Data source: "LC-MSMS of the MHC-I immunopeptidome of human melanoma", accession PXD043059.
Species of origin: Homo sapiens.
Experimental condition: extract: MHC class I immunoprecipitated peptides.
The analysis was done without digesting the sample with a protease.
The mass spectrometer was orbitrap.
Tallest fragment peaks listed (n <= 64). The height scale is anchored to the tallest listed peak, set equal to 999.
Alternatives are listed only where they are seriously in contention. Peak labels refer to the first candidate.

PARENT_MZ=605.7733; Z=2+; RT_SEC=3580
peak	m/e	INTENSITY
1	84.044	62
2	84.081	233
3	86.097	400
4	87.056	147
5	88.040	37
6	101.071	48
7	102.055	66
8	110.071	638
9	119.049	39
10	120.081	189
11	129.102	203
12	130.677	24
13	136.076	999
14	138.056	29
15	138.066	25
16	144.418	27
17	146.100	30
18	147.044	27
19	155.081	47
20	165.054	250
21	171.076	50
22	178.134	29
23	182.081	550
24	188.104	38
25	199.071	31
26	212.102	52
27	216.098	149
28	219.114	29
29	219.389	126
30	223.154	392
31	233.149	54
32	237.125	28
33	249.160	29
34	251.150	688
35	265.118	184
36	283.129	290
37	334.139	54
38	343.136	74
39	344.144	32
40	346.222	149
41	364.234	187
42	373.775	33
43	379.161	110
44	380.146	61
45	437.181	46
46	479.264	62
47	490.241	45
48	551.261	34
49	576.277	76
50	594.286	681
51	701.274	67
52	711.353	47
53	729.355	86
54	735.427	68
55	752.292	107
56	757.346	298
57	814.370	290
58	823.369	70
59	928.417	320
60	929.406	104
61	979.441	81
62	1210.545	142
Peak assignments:
| m/z | ion |
|---|---|
| 182.081 | y1 +Y |
| 283.129 | y2 +T |
| 251.150 | b2 +HL |
| 364.234 | b3 +I |
| 479.264 | b4 +D |
| 594.286 | b5 +D |
| 757.346 | b6 +Y |
| 814.370 | b7 +G |
| 928.417 | b8 +N |
| 265.118 | y2-18 |
| 379.161 | y3-18 |
| 380.146 | y3-17 |
| 346.222 | b3-18 |
| 576.277 | b5-18 |
| 223.154 | a2 |
| 729.355 | a6 |
| 188.104 | int NT-28 |
| 216.098 | int NT |
| 344.144 | int IDD |
| 86.097 | imm L/I |
| 87.056 | imm N |
| 88.040 | imm D |
| 110.071 | imm H |
| 136.076 | imm Y |
Likeliest peptide: HLIDDYGNTY
ID confidence: 99%
PTMs: none
Molecular formula: C54H75N13O19
Calculated monoisotopic mass: 1209.5302 Da
Precursor error: +1.5 ppm
Matched intensity: 72%
Taxon: Homo sapiens
Order not fixed by the main ion series: H1-L2